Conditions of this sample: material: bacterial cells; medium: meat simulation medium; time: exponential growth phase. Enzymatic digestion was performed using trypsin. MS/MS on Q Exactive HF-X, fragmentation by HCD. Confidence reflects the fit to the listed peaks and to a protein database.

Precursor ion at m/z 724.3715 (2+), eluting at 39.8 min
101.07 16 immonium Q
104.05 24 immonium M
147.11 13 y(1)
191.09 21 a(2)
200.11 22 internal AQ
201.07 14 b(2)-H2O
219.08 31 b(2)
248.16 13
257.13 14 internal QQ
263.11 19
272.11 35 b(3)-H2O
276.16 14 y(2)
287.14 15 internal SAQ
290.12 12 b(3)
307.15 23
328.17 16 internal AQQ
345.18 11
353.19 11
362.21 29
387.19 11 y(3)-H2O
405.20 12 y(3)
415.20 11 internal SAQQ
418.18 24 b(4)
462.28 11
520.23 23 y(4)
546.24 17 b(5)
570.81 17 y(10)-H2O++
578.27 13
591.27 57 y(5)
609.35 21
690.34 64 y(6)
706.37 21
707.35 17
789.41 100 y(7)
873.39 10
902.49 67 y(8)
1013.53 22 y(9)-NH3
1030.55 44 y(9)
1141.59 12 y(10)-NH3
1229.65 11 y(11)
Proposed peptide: MSAQQIVVADEEK (confidence 99%)
Mods: none | Error: +17.9 ppm | Bond coverage: 11 of 12 | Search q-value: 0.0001 | Source protein: Foldase protein PrsA (prsA, A0A2R7ZZ56) | Protein's organism: Carnobacterium divergens | Stretches of unproven order: M1-S2